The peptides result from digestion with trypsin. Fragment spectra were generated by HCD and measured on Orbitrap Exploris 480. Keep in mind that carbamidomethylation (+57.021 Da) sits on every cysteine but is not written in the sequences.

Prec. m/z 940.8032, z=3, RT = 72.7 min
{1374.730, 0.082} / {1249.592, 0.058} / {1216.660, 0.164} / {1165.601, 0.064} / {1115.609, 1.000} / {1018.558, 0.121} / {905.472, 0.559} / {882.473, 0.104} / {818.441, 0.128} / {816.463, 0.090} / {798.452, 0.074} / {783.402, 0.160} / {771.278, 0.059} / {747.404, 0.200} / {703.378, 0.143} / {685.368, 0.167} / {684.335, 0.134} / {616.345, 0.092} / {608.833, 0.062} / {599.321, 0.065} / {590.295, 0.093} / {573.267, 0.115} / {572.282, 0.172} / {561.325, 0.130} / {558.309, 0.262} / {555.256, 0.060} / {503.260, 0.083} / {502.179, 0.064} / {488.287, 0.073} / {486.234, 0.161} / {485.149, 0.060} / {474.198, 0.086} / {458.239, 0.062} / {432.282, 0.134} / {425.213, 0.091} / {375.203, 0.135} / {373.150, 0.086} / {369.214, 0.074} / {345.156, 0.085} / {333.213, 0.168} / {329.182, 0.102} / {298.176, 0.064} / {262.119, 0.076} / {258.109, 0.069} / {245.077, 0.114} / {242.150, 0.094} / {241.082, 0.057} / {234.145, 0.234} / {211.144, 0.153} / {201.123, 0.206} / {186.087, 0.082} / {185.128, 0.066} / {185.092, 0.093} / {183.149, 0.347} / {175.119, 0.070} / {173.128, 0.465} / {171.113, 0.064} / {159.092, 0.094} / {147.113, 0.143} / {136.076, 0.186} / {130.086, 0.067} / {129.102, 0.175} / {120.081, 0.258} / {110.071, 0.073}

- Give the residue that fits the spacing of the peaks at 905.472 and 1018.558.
  The step is 113.086; leucine or isoleucine (L/I) has residue mass 113.084 and matches it.

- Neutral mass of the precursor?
  Evaluating 3 × (m/z − 1.00728) gives 2819.388 Da.

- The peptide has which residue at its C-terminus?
  K = lysine.

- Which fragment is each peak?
  147.113,y1
234.145,y2
333.213,y3
432.282,y4
561.325,y5
747.404,y6
818.441,y7
905.472,y8
1018.558,y9
1115.609,y10
558.309,y10²⁺
1216.660,y11
608.833,y11²⁺
1374.730,y13
201.123,b2
329.182,b3
590.295,b6
703.378,b7
816.463,b8
129.102,y1-H2O
130.086,y1-NH3
425.213,b5-H2O
572.282,b6-H2O
573.267,b6-NH3
685.368,b7-H2O
798.452,b8-H2O
173.128,a2
183.149,internal PI-CO
186.087,internal QG
211.144,internal PI
242.150,internal IQ
245.077,internal ED
258.109,internal QE
262.119,internal GGF
298.176,internal PIS
345.156,internal SAW
369.214,internal PISA
375.203,internal GGFL
458.239,internal ISAW
474.198,internal SAWE
486.234,internal AWEV
502.179,internal QEED
684.335,internal PISAWE
120.081,F immonium
159.092,W immonium

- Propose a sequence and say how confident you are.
  SIQGGFLIQEEDEGTTPISAWEVVSK, 99%

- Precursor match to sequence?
  Calculated m/z 940.8028 implies an error of +0.4 ppm.